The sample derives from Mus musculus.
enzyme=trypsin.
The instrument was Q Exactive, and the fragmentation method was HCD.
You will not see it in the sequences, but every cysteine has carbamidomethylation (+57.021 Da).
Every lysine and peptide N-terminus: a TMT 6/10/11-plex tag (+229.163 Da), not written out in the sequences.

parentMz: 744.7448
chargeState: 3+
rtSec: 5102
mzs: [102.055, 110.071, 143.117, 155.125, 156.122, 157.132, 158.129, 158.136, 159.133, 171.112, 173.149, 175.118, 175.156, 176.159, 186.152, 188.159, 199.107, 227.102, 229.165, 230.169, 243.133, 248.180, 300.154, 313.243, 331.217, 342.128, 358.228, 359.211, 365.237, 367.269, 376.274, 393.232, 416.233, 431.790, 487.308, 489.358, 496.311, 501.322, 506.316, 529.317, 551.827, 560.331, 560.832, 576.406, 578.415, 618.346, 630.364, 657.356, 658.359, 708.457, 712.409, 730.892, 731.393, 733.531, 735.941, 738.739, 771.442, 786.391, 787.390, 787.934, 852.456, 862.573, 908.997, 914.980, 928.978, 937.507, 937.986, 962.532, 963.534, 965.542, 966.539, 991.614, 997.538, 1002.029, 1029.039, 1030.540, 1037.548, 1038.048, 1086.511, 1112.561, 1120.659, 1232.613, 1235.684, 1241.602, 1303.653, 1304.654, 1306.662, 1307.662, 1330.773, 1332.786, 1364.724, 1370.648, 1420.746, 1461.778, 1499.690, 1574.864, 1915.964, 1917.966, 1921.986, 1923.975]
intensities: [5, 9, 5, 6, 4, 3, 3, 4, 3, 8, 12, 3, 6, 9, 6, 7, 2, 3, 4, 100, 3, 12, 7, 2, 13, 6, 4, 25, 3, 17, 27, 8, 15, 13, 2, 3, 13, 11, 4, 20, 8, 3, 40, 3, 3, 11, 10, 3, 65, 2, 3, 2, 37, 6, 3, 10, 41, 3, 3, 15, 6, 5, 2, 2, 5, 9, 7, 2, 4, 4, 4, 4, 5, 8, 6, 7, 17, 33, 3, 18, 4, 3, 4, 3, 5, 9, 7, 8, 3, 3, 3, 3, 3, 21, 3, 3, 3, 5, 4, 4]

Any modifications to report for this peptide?
No.

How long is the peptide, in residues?
It has 13 residues.

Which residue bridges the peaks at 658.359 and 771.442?
The gap is 113.083, which matches leucine or isoleucine (L/I), residue mass 113.084.

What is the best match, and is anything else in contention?
EGLELPEDEEEKK (secure, 99%)

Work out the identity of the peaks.
230.169 cleaved tag, 658.359 b4, 771.442 b5, 560.832 y5++, 731.393 y8++, 376.274 y1, 359.211 b1, 1461.778 y8, 529.317 b3, 1112.561 b8, 367.269 y2++, 787.934 y9++, 416.233 b2, 431.790 y3++, 331.217 a1, 496.311 y4++, 618.346 y6++, 501.322 a3, 630.364 a4, 738.739 precursor-H2O+++, 937.507 y12++, 551.827 y5-H2O++, 171.112 internal GL, 300.154 internal GLE, 733.531 y2, 852.456 y10++, 342.128 internal PED, 102.055 immonium E, 928.978 b12++, 143.117 internal GL-CO, 862.573 y3, 997.538 b7, 1120.659 y5, 1235.684 y6, 991.614 y4, 1499.690 b11, 1241.602 b9, 227.102 internal PE, 1370.648 b10, 243.133 internal LE, 1574.864 y9, 1364.724 y7, 487.308 y4-H2O++, 908.997 y11++, 199.107 internal PE-CO

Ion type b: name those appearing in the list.
b1, b2, b3, b4, b5, b7, b8, b9, b10, b11 and b12.

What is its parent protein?
Heat shock protein HSP 90-alpha (Hsp90aa1, P07901), residues 548 to 560 (other genes whose proteins hold it: 1).